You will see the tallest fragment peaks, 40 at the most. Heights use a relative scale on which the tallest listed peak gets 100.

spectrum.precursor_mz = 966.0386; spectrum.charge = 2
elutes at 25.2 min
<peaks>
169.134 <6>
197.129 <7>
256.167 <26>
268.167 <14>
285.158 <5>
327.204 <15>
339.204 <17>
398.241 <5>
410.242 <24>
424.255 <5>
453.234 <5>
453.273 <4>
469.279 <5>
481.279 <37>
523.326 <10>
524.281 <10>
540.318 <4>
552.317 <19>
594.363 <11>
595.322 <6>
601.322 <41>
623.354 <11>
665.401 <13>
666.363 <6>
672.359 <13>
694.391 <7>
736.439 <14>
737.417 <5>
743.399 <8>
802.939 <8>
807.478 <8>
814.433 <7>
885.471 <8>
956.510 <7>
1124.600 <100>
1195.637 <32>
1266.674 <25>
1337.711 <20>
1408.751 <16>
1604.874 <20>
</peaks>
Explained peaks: {"y5": 601.322, "y6 +A": 672.359, "y7 +A": 743.399, "y8 +A": 814.433, "y9 +A": 885.471, "y10 +A": 956.510, "y12 +PA": 1124.600, "y13 +A": 1195.637, "y14 +A": 1266.674, "y15 +A": 1337.711, "y16 +A": 1408.751, "y18 +PV": 1604.874, "y18++": 802.939, "b3 +AAI": 256.167, "b4 +A": 327.204, "b5 +P": 424.255, "b6 +V": 523.326, "b7 +A": 594.363, "b8 +A": 665.401, "b9 +A": 736.439, "b10 +A": 807.478, "internal PV-CO": 169.134, "internal PV": 197.129, "internal APV": 268.167, "internal AAAA": 285.158, "internal APVA": 339.204, "internal PVAAA": 410.242, "internal PVAAAA": 481.279}
Possible peptides:
  AAIAPVAAAAPAAAAAAPVEEK - 99%
Molecular formula: C86H143N23O27 | Monoisotopic mass: 1930.0524 Da | Error: +5.3 ppm | Intensity explained: 86% | Backbone bonds with an ion: 14 of 21 | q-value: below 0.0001 | Protein match: Large ribosomal subunit protein P1 (P1, Q6M0L2) | Protein's organism: Methanococcus maripaludis | Precursor neutral mass: 1930.063 Da

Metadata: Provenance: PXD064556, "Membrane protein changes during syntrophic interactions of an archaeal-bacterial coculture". The study covers Nitratidesulfovibrio vulgaris str. Hildenborough and Methanococcus maripaludis S2. Recorded for this sample: material: whole cells; medium: CCMA medium, anaerobic, 37 °C; time: stationary phase. For digestion, trypsin was used. The fragmentation method was HCD, and the measurements were made on Orbitrap Exploris 480.